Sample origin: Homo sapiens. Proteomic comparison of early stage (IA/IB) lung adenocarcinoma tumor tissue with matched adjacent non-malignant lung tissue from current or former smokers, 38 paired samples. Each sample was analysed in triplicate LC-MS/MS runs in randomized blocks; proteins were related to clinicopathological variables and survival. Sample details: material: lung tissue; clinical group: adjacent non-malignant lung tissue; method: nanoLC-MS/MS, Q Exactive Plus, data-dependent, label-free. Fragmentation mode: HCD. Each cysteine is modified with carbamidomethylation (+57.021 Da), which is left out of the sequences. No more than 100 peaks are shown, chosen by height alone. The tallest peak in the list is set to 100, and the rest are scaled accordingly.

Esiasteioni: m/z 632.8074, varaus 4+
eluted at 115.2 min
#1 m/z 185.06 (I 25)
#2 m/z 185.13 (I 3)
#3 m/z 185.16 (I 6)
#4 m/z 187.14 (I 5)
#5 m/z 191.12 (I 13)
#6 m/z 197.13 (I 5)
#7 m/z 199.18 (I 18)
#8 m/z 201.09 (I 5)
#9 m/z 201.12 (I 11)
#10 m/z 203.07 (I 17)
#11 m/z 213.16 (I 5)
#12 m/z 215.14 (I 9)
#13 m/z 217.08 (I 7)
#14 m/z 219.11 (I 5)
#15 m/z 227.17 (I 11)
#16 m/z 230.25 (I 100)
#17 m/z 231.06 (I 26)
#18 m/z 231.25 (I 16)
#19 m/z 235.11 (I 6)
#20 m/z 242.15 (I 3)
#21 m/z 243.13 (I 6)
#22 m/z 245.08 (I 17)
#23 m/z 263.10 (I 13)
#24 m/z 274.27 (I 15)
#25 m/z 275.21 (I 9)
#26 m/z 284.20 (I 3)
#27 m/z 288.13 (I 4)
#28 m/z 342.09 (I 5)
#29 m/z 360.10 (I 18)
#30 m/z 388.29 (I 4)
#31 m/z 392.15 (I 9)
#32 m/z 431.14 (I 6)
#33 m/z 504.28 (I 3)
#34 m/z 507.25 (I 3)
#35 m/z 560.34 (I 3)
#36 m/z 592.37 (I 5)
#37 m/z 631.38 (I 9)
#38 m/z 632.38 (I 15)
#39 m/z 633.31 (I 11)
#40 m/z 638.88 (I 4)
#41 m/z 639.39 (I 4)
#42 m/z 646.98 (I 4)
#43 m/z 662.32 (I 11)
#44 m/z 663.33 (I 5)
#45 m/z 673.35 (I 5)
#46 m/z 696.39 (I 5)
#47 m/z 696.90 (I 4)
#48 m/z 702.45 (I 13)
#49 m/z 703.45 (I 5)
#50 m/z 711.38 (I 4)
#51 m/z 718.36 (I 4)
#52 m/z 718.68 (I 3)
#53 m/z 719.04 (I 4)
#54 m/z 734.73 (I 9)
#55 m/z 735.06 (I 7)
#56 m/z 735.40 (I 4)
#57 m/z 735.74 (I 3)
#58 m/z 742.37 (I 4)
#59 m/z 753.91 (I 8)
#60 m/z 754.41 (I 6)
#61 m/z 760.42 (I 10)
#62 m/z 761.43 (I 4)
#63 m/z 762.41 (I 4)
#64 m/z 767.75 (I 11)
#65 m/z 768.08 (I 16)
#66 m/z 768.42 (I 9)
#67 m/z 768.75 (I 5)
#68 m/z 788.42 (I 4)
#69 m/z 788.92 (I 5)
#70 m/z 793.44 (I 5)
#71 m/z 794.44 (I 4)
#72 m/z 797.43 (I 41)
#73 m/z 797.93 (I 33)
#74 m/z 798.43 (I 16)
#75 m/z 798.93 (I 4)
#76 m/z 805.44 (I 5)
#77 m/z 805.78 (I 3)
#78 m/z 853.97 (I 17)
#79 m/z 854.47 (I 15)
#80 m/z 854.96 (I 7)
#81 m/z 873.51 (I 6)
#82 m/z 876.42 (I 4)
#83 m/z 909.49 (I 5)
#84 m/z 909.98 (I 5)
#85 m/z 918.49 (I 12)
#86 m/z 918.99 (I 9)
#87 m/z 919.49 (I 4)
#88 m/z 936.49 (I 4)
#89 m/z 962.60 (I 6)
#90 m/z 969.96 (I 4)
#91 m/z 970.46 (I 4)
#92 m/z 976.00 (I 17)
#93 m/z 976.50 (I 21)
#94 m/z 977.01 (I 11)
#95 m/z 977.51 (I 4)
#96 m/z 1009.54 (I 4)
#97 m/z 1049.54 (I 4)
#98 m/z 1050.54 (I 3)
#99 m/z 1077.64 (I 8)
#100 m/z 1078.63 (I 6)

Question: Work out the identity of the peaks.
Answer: 275.21 [y2+ +KK]; 388.29 [y3+ +L]; 702.45 [y6+ +SNL]; 962.60 [y8+ +FI]; 1077.64 [y9+ +D]; 638.88 [y11++ +AK]; 696.39 [y12++ +D]; 753.91 [y13++ +D]; 797.43 [y14++ +S]; 853.97 [y15++ +I]; 918.49 [y16++ +E]; 976.00 [y17++ +D]; 1049.54 [y18++ +F]; 231.06 [b2+ +DD]; 360.10 [b3+ +E]; 788.42 [y14-H2O++]; 909.49 [y16-H2O++]; 342.09 [b3-H2O+]; 203.07 [a2+]; 392.15 [int(FDE)]; 504.28 [int(KDFI)]; 639.39 [y11++ isotope]; 703.45 [y6+ isotope]; 754.41 [y13++ isotope]; 788.92 [y14-H2O++ isotope]; 797.93 [y14++ isotope]; 798.43 [y14++ 2nd isotope]; 798.93 [y14++ 3rd isotope]; 854.47 [y15++ isotope]; 854.96 [y15++ 2nd isotope]; 909.98 [y16-H2O++ isotope]; 918.99 [y16++ isotope]; 919.49 [y16++ 2nd isotope]; 976.50 [y17++ isotope]; 977.01 [y17++ 2nd isotope]; 977.51 [y17++ 3rd isotope]

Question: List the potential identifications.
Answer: DDEAFDEISDDAKDFISNLLKK, probability 0.99